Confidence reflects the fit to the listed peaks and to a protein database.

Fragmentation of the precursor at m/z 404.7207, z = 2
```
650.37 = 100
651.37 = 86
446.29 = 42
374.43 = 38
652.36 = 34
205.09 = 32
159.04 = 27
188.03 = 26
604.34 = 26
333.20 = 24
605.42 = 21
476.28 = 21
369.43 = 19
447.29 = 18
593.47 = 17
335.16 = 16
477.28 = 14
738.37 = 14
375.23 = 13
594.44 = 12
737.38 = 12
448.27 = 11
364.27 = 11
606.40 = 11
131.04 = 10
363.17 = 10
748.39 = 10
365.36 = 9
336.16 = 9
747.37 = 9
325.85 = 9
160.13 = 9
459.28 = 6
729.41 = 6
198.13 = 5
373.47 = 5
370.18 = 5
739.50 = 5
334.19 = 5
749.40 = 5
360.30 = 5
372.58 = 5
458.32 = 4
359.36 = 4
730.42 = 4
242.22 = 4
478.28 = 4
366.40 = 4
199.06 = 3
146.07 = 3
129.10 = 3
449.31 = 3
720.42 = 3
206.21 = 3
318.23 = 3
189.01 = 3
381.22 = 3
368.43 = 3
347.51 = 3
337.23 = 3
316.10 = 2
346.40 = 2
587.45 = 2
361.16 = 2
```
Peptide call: ASGFLKW (99%)
PTMs: none
Calculated monoisotopic mass: 807.4279 Da
Precursor mass error: -1.3 ppm
Bonds covered: 6 of 6
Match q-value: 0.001
Peak assignments: 205.09 y1, 333.20 y2, 446.29 y3, 593.47 y4, 650.37 y5, 325.85 y5++, 737.38 y6, 369.43 y6++, 363.17 b4, 476.28 b5, 604.34 b6, 316.10 y2-NH3, 720.42 y6-NH3, 198.13 b3-H2O, 458.32 b5-H2O, 131.04 a2, 335.16 a4, 188.03 a3 or y1-NH3

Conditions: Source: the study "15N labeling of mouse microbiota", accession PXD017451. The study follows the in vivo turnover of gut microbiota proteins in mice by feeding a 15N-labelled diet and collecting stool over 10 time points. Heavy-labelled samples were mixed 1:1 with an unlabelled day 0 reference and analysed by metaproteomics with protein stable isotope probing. Experimental condition: organism: Mus musculus gut microbiota; material: stool; treatment: 15N-labelled diet; mixture: labelled sample plus unlabelled day 0 reference. The protease here was trypsin. Instrument = LTQ Orbitrap Elite; fragmentation = CID. MS2 resolution: low (0.5 m/z tolerance).